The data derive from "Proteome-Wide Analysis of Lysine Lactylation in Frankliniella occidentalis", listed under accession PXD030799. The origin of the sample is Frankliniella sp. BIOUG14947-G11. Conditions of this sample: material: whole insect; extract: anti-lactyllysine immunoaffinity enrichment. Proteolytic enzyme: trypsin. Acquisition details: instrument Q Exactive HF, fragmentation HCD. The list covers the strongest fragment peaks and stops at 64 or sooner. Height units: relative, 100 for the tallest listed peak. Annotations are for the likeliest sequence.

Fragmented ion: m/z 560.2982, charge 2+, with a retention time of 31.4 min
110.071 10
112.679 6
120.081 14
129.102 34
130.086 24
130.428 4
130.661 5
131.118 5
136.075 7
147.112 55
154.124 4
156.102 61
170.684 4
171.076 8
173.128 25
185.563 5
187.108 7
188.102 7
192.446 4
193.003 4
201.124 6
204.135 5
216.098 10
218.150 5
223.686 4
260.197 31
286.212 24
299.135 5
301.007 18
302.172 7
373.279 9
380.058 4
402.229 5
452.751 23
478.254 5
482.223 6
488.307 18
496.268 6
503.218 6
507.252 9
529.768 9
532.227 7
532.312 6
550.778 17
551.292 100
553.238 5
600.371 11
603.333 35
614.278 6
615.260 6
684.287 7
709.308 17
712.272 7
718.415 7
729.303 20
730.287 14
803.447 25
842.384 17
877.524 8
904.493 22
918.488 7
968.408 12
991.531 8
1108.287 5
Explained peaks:
ion	m/z
y1-H2O	129.102
y1-NH3	130.086
y1	147.112
a2	188.102
b2	216.098
y2	260.197
b3-H2O	299.135
y5^2+	302.172
y3	373.279
y6^2+	402.229
y7^2+	452.751
y4	488.307
y8^2+	496.268
int TK[Lactyl]DD	532.227
parent-H2O^2+	551.292
y5	603.333
b5-H2O	614.278
b5-NH3	615.260
b6-H2O	729.303
b6-NH3	730.287
y6	803.447
b7-H2O	842.384
y7	904.493
y8	991.531
ID: QSTK[Lactyl]DDILK, probability 90%
Modified residues: lactylation on K4; Formula: C47H82N12O19; Precursor mass error: -0.1 ppm; Share of listed intensity explained: 56%; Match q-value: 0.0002